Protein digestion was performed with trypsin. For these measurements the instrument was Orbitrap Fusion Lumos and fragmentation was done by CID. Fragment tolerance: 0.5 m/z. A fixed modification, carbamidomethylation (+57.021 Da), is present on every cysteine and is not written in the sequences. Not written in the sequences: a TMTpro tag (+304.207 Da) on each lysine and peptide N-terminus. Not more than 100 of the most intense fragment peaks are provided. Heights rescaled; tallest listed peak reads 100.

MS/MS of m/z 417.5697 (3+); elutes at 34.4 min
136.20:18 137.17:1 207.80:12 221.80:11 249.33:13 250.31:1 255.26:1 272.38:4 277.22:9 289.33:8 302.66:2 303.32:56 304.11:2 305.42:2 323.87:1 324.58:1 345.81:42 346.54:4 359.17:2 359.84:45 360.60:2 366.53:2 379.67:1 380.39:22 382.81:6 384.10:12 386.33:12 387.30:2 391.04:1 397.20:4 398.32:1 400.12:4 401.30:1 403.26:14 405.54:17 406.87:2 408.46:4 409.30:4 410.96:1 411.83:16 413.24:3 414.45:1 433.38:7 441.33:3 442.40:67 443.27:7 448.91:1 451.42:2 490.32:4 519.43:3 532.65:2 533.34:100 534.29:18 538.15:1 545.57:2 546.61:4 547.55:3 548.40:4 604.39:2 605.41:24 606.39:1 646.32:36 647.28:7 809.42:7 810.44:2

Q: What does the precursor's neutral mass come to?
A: The value is 1249.687 Da, the product of (m/z − 1.00728) and 3.

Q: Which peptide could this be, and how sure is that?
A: HYIFNPR, 0.95

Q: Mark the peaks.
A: 136.20 is Imm-Y, 221.80 is b1^2, 272.38 is y2, 303.32 is b2^2, 359.84 is b3^2, 386.33 is y3, 387.30 is y3+i, 405.54 is y6^2, 411.83 is parent-H2O^3, 433.38 is b4^2, 442.40 is b1, 443.27 is b1+i, 490.32 is b5^2, 533.34 is y4, 534.29 is y4+i, 605.41 is b2, 606.39 is b2+i, 646.32 is y5, 647.28 is y5+i, 809.42 is y6, 810.44 is y6+i